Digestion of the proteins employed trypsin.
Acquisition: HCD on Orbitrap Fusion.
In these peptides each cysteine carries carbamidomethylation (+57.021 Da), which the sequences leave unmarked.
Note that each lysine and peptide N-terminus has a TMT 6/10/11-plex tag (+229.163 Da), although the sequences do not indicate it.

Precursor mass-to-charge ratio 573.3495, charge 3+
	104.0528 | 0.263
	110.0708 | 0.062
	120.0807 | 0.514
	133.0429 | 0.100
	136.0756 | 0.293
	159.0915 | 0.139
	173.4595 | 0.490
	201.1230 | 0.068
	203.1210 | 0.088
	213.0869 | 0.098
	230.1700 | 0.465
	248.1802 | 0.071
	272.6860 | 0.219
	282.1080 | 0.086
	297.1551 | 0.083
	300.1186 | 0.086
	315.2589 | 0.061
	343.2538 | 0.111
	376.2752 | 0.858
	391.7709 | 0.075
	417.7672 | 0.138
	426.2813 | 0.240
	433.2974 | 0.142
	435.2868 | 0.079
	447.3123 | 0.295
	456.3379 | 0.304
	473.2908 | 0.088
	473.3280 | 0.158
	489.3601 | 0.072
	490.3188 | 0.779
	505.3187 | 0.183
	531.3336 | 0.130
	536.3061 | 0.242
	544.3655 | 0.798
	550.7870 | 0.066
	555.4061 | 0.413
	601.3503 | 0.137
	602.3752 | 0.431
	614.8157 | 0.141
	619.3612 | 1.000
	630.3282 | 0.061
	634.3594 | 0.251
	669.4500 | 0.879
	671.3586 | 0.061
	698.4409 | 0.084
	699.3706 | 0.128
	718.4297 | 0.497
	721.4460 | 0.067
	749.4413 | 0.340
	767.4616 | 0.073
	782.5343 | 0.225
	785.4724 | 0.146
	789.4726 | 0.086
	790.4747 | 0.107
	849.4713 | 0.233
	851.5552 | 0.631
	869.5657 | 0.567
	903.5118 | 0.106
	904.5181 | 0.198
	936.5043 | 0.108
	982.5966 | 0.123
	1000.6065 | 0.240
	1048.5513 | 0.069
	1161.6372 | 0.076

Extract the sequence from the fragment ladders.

The precursor, m/z 573.3495 with charge state 3+, has neutral mass 1717.027 Da.

From the C-terminus, the y series, with water plus one proton (19.018) as its origin:
y1 376.2752: +357.2574 = K(+229.16)
y2 490.3188: +114.0436 = N
y3 619.3612: +129.0424 = E
y4 718.4297: +99.0685 = V
y5 849.4713: +131.0416 = M
y6 936.5043: +87.0330 = S
Intact peptide (MH+) less the final y ion: 781.53 = an open gap

b series | from N-terminus | start H+ (1.007):
b1 343.2538: +342.2465 = L/I with the terminal +229.16
b2 456.3379: +113.0841 = L/I
b3 555.4061: +99.0682 = V
b4 669.4500: +114.0439 = N
b5 782.5343: +113.0843 = L/I
b6 869.5657: +87.0314 = S
b7 1000.6065: +131.0408 = M

The sequence assigned to this spectrum is ILVNLSMVENK, and its computed mass is 1717.021 Da. The mass differences alone cannot distinguish L from I.

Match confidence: high
Fragment matches:
y3 619.3612
b4 669.4500
y1 376.2752
y2 490.3188
b6-H2O 851.5552
b6 869.5657
y4 718.4297
tag ion 230.1700
b3 555.4061
b2 456.3379
Imm-M 104.0528
b7 1000.6065
y5 849.4713
b5 782.5343
y3-H2O 601.3503
b7-H2O 982.5966
b1 343.2538
y6 936.5043
y2-NH3 473.2908
int. LS 201.1230
a1 315.2589